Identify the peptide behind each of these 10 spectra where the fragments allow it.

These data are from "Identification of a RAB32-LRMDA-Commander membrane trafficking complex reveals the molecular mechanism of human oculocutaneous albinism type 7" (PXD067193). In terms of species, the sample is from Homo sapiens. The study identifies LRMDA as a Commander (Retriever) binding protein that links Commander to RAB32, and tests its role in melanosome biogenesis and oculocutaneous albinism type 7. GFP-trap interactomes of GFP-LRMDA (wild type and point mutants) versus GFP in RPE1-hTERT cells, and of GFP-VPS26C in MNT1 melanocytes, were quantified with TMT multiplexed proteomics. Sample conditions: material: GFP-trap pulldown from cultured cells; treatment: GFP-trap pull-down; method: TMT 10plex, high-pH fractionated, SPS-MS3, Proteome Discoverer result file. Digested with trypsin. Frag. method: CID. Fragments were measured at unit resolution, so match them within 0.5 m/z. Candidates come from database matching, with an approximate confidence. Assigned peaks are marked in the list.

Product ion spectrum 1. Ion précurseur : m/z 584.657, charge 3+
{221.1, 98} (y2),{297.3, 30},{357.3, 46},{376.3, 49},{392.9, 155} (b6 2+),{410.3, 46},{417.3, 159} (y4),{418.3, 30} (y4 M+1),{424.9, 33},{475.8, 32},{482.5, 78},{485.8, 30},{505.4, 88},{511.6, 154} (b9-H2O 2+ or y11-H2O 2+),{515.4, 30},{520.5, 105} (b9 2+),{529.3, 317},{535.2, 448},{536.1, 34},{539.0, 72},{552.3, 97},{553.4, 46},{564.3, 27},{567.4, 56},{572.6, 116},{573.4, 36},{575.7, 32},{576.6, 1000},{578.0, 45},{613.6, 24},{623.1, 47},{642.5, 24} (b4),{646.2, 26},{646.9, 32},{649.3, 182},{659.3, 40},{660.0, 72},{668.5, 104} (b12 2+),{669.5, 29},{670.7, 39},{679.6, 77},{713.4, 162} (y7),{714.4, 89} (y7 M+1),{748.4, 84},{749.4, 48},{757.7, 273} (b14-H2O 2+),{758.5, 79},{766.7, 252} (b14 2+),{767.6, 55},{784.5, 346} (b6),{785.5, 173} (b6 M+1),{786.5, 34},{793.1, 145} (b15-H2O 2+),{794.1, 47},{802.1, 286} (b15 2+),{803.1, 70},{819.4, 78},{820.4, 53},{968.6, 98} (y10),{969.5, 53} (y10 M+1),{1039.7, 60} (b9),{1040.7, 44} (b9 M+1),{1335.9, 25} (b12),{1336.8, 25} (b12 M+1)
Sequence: [TMT6plex]-LEVAAAPGTPAQPVAM
Posterior probability: 85%
Calculated monoisotopic mass: 1750.9490 Da; Protein match: COMM domain-containing protein 4 (COMMD4, Q9H0A8)

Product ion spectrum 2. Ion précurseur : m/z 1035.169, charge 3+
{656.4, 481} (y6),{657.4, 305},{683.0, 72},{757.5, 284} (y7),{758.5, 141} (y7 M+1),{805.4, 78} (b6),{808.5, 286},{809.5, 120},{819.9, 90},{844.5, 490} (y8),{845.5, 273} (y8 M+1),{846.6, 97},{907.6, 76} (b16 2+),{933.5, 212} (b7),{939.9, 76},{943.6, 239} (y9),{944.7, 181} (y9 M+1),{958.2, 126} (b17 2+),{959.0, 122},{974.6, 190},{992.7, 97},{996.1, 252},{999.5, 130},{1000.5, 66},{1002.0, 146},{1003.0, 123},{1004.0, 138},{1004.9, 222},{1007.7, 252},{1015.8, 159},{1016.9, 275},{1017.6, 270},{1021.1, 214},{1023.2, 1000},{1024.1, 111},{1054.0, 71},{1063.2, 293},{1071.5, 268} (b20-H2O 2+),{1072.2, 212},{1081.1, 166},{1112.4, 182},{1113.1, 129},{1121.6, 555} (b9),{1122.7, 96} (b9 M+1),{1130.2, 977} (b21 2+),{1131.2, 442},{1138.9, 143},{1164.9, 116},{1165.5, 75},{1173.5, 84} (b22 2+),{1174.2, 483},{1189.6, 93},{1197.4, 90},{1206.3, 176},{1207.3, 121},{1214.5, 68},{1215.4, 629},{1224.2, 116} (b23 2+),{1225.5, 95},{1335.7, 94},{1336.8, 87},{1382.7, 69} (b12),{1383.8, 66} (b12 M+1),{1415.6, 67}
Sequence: [TMT6plex]-SVSNSTQTSSSSSQSETSSAVSTPSPVTR picked at isotope +1
Posterior probability: 90%
Calculated monoisotopic mass: 3101.4799 Da; Protein match: Rho GTPase-activating protein 7 (DLC1, Q96QB1)

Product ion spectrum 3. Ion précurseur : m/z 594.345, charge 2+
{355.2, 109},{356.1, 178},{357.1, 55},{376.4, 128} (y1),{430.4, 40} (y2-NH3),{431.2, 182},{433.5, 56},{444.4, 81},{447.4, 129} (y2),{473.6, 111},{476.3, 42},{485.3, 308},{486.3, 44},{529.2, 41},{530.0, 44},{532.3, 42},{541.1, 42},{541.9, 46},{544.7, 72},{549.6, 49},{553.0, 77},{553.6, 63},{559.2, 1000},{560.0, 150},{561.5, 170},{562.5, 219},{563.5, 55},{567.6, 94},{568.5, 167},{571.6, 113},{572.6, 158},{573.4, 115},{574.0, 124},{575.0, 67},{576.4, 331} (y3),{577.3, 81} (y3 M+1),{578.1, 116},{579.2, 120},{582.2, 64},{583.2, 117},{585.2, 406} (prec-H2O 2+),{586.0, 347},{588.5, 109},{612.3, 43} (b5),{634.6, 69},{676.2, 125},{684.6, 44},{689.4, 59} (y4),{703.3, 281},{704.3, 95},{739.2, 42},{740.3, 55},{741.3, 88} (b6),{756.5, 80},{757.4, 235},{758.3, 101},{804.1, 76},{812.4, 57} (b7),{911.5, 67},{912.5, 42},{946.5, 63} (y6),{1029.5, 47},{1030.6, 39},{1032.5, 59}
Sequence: IQQEIEAK[TMT6plex]
Posterior probability: 95%
Calculated monoisotopic mass: 1186.6760 Da; Protein match: StAR-related lipid transfer protein 13 (STARD13, Q9Y3M8)

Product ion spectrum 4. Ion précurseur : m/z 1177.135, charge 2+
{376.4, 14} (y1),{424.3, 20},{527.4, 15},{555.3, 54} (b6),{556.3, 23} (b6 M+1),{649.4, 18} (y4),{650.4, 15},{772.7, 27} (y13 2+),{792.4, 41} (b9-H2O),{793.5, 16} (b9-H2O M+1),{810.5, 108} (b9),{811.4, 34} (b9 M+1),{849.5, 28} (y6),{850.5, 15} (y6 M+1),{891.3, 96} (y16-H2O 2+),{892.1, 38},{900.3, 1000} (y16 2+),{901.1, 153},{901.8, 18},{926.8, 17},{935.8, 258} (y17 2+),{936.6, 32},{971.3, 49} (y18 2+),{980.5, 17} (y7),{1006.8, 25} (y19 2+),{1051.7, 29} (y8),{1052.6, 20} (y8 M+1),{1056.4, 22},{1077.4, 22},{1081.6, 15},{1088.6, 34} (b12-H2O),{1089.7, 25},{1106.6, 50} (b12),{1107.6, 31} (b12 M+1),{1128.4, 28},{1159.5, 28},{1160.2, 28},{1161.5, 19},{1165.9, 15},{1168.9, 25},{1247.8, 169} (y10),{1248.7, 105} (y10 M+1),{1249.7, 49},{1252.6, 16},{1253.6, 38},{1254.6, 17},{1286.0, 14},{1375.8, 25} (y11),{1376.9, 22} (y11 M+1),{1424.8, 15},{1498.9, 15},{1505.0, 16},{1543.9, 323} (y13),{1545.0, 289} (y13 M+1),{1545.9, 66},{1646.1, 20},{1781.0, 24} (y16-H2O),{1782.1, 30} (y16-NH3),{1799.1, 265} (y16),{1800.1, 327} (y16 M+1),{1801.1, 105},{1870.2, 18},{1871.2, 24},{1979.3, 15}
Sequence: LEVAAAPGTPAQPVAMSLSADK[TMT6plex]
Posterior probability: 99%
Calculated monoisotopic mass: 2352.2562 Da; Protein match: COMM domain-containing protein 4 (COMMD4, Q9H0A8)

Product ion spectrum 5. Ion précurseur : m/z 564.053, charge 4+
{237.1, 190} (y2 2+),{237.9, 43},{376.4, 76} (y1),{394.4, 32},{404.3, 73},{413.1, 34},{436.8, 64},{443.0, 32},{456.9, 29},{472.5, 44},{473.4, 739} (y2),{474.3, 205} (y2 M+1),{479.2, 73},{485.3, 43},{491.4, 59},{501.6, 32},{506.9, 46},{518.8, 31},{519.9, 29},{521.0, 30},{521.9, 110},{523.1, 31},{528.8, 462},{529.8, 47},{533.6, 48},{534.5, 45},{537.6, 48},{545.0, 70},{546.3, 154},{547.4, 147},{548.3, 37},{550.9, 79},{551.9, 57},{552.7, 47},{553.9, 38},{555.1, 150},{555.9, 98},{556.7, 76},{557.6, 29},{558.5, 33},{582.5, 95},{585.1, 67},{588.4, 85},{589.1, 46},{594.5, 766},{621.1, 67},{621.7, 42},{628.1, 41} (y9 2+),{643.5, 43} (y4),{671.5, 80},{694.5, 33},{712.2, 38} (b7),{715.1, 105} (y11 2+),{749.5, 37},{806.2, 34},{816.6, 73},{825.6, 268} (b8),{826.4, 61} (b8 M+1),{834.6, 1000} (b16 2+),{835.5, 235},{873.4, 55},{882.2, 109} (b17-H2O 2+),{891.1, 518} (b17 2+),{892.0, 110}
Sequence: HSVDGESLSSELQQLGLPK[TMT6plex]
Posterior probability: 99%
Calculated monoisotopic mass: 2252.1851 Da; Protein match: COMM domain-containing protein 4 (COMMD4, Q9H0A8)

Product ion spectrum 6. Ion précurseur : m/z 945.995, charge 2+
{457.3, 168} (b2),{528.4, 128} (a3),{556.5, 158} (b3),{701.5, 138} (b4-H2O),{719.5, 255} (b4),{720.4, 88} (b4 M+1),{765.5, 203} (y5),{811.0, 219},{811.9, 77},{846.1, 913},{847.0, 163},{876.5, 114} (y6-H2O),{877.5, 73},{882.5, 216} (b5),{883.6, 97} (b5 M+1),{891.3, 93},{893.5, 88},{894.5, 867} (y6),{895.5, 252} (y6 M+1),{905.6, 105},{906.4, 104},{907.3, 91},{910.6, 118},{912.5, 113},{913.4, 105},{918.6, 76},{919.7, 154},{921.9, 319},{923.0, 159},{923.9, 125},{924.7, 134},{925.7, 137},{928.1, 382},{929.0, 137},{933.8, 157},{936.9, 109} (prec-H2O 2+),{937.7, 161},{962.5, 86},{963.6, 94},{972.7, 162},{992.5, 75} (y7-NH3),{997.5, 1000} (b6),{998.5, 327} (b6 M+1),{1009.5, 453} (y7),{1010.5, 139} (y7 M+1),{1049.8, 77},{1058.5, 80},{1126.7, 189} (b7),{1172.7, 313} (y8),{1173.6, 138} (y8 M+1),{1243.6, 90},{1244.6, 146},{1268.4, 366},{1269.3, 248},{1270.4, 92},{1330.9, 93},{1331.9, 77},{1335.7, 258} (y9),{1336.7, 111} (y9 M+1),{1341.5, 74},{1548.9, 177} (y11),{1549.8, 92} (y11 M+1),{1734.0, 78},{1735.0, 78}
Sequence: [TMT6plex]-INVYYN[Deamidated]ESSSQK[TMT6plex]
Posterior probability: 99%
Calculated monoisotopic mass: 1889.9777 Da; Protein match: Tubulin beta-6 chain (TUBB6, Q9BUF5)

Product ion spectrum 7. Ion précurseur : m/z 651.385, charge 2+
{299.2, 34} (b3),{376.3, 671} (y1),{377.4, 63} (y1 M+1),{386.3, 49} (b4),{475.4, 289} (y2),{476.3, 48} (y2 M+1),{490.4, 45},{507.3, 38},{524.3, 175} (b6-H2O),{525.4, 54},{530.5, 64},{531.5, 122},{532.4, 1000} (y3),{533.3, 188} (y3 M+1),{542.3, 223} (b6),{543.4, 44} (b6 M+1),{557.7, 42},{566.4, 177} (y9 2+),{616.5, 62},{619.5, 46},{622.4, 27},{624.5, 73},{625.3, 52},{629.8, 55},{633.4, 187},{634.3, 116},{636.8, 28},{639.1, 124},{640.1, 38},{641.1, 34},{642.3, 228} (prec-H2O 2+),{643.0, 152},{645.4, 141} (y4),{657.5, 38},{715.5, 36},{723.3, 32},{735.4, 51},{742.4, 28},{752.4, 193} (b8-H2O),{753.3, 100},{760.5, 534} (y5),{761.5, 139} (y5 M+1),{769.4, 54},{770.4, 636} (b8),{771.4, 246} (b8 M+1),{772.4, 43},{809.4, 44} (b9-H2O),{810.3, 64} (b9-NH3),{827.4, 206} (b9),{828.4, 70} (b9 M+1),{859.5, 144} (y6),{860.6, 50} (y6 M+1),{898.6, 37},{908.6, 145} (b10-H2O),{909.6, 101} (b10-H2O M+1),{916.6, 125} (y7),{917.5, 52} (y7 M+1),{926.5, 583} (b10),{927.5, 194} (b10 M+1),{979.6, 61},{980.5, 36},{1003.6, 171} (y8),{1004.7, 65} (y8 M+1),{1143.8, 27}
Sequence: GLQSGVDIGVK[TMT6plex]
Posterior probability: 99%
Calculated monoisotopic mass: 1300.7554 Da; Protein match: Calponin-2 (CNN2, Q99439)

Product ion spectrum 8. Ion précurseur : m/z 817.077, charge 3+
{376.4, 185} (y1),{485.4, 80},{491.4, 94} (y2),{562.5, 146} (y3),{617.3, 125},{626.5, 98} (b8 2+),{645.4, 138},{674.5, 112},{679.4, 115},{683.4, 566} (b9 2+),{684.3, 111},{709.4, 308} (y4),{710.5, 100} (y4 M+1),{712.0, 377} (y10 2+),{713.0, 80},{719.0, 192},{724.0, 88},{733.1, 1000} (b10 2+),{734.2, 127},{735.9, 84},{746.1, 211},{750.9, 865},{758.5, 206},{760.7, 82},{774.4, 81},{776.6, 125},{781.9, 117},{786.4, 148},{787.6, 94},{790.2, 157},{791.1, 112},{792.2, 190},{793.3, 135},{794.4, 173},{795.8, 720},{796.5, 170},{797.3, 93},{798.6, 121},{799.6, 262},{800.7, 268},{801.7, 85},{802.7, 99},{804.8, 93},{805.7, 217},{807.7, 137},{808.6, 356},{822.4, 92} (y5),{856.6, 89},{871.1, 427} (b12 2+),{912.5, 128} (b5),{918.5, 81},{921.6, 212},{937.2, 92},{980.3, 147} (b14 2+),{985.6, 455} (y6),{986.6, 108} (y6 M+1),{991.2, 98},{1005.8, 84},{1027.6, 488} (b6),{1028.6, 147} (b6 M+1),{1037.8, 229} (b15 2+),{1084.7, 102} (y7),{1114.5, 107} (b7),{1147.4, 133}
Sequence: [TMT6plex]-LEYNYN[Deamidated]SHNVYIM[Oxidation]ADK[TMT6plex]
Posterior probability: 70%
Close rivals: [TMT6plex]-LEYN[Deamidated]YNSHNVYIM[Oxidation]ADK[TMT6plex] (prob. 30%)
Protein match: Green fluorescent protein (GFP, P42212)

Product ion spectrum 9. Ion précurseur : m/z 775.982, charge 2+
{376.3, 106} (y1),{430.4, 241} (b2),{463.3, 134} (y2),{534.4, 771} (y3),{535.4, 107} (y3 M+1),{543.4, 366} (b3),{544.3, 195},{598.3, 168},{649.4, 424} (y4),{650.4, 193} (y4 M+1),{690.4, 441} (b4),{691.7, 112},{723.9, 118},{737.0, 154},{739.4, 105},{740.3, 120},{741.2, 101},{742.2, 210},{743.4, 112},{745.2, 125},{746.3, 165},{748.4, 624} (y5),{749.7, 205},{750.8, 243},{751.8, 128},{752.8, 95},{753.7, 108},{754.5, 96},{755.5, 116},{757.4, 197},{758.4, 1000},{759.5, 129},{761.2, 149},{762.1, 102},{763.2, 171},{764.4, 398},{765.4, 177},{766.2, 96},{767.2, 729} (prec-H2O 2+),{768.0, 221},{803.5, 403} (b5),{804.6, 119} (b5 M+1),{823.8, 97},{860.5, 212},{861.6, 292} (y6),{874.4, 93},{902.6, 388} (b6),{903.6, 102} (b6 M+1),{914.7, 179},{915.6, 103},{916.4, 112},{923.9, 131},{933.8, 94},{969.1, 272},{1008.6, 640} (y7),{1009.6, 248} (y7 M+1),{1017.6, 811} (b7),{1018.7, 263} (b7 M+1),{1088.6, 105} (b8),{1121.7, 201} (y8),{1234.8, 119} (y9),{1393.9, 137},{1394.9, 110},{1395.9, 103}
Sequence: [TMT6plex]-SLIFLVDASK[TMT6plex]
Posterior probability: 99%
Calculated monoisotopic mass: 1549.9485 Da; Protein match: X-ray repair cross-complementing protein 6 (XRCC6, P12956)

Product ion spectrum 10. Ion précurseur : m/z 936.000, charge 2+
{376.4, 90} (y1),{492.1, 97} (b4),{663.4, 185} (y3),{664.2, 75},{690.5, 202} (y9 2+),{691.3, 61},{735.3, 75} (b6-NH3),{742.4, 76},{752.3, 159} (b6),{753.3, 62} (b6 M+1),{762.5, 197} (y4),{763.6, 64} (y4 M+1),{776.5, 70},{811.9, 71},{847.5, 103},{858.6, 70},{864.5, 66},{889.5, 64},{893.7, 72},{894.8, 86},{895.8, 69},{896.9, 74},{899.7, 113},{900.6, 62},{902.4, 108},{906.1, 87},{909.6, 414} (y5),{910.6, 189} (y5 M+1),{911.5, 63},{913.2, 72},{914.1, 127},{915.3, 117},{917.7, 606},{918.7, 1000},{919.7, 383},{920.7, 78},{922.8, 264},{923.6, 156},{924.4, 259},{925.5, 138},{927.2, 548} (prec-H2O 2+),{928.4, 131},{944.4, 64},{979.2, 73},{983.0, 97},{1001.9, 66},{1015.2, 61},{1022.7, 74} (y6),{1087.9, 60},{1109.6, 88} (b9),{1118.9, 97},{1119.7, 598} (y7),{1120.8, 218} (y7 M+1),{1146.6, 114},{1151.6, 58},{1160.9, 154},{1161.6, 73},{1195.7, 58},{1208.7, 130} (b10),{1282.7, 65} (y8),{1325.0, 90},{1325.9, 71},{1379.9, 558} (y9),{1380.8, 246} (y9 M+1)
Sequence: FTNEPYPLFVTWK[TMT6plex]
Posterior probability: 99%
Calculated monoisotopic mass: 1869.9868 Da; Protein match: Nuclear protein AMMECR1 (AMMECR1, Q9Y4X0)